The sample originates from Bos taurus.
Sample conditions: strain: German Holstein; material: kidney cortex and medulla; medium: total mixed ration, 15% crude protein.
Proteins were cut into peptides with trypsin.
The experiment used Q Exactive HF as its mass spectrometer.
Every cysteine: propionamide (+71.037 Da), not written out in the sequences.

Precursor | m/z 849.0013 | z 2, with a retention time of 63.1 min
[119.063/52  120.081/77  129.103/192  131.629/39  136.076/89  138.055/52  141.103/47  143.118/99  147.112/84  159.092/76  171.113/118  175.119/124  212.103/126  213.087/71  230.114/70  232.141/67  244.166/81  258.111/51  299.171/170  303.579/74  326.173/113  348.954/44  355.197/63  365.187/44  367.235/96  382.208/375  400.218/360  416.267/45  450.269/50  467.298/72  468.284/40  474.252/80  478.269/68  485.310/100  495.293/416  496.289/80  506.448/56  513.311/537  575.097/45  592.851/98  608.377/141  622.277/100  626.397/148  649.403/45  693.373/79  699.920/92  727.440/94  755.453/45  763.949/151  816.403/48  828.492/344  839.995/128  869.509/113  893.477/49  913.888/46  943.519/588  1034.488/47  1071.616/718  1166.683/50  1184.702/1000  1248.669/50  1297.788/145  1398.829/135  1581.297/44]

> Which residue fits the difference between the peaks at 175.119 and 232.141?
Observed 57.022, residue mass 57.021, matched to glycine (G).

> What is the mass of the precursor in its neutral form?
That works out to 1695.988 Da: (m/z − 1.00728) × 2.

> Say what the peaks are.
175.119 [y1 +R]; 232.141 [y2 +G]; 416.267 [y4 +AL]; 727.440 [y7 +TLP]; 828.492 [y8 +T]; 943.519 [y9 +D]; 1297.788 [y12 +ILK]; 649.403 [y12++]; 1398.829 [y13 +T]; 699.920 [y13++]; 763.949 [y14++ +Q]; 171.113 [b2 +GL]; 299.171 [b3 +Q]; 400.218 [b4 +T]; 513.311 [b5 +I]; 626.397 [b6 +L]; 869.509 [b8 +KD]; 1071.616 [b10 +TT]; 1184.702 [b11 +L]; 592.851 [b11++]; 496.289 [y5-NH3]; 382.208 [b4-H2O]; 495.293 [b5-H2O]; 608.377 [b6-H2O]; 1166.683 [b11-H2O]; 143.118 [a2]; 485.310 [a5]; 839.995 [prec-H2O++]; 212.103 [internal-QT-H2O]; 230.114 [internal-QT]

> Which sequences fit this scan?
GLQTILKDTTLPALGR
ID confidence: very strong, 99%